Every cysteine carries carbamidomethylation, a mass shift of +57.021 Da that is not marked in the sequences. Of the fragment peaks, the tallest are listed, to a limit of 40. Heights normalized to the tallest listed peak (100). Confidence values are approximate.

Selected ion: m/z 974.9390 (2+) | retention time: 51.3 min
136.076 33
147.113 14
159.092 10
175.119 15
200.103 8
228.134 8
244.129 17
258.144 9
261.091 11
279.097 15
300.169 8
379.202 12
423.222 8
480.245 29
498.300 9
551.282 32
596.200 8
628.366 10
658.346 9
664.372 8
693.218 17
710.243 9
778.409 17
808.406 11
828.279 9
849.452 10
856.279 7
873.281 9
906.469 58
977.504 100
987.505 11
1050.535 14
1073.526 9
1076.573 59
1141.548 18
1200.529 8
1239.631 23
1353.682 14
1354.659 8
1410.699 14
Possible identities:
1. YDMEGNYVAGANIAGFEK [0.99]
PTMs: none | Elemental formula: C86H125N21O29S | Monoisotopic mass: 1947.8673 Da | Mass error: -2.0 ppm | Intensity explained: 73% | Cleavages seen: 14 of 17 | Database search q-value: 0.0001 | Observed mass: 1947.863 Da | Residues whose order the peaks leave open: Y1-D2, M3-E4, F16-E17
Peak annotations: imm. Y 136.076, y1 147.113, int. AGA 200.103, int. NI 228.134, y2-H2O 258.144, int. ME 261.091, b2 279.097, y3 423.222, y4 480.245, y5 551.282, b5 596.200, y6 664.372, b6-NH3 693.218, b6 710.243, y7 778.409, y8 849.452, b7-NH3 856.279, y9 906.469, y10 977.504, y11 1076.573, y12 1239.631, y13 1353.682, y14 1410.699

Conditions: Protein digestion was performed with trypsin.